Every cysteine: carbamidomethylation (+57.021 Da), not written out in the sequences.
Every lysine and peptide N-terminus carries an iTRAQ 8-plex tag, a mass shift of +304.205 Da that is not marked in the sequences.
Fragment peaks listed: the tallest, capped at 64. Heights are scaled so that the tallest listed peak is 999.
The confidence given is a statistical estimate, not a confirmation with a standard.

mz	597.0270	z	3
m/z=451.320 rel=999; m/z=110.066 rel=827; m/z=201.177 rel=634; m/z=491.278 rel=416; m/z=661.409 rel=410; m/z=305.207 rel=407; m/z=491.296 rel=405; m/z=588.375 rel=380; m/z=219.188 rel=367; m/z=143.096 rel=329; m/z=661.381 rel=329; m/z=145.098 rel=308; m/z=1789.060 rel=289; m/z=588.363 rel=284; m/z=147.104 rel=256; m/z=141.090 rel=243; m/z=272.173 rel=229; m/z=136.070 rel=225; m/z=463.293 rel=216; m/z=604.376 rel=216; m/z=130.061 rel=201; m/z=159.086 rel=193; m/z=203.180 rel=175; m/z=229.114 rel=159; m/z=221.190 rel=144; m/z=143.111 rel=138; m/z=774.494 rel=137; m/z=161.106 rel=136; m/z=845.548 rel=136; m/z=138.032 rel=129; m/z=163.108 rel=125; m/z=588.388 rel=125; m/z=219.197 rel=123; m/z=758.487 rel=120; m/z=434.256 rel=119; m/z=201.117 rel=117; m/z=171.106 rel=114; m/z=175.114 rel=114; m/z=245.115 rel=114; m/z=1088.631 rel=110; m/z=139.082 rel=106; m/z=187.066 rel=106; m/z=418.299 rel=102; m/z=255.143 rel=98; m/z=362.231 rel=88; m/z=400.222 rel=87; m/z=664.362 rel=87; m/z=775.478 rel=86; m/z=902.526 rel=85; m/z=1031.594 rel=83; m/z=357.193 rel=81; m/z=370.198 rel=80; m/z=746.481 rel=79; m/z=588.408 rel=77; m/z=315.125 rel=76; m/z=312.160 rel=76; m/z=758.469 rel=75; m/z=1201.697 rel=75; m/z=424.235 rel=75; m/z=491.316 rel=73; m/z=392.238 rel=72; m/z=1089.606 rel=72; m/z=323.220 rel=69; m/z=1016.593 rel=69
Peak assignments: 451.320 -> y1 +K | 588.375 -> y2 +H | 758.487 -> y4 +GL | 491.296 -> b1 +W | 604.376 -> b2 +I | 661.409 -> b3 +G | 774.494 -> b4 +L | 902.526 -> b6 +AG | 1031.594 -> b7 +E | 1088.631 -> b8 +G | 1201.697 -> b9 +L | 463.293 -> a1 | 1789.060 -> precursor
What it could be:
1. WIGLAGEGLHK - 99%
Formula: C69[13C]14H133N21[15N]2O20
Monoisotopic mass: 1788.0508 Da
Precursor error: +4.7 ppm
Intensity explained: 28%
Bond coverage: 9 of 10
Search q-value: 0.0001
Measured neutral mass: 1788.059 Da

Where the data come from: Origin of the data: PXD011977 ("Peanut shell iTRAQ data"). Derived from Arachis hypogaea. Conditions of this sample: run type: fraction series; material: shell; extract: high-pH reversed-phase peptide fraction; itraq channels: mixed treatment conditions. Proteins were subjected to digestion with trypsin. MS/MS acquired on TripleTOF 5600.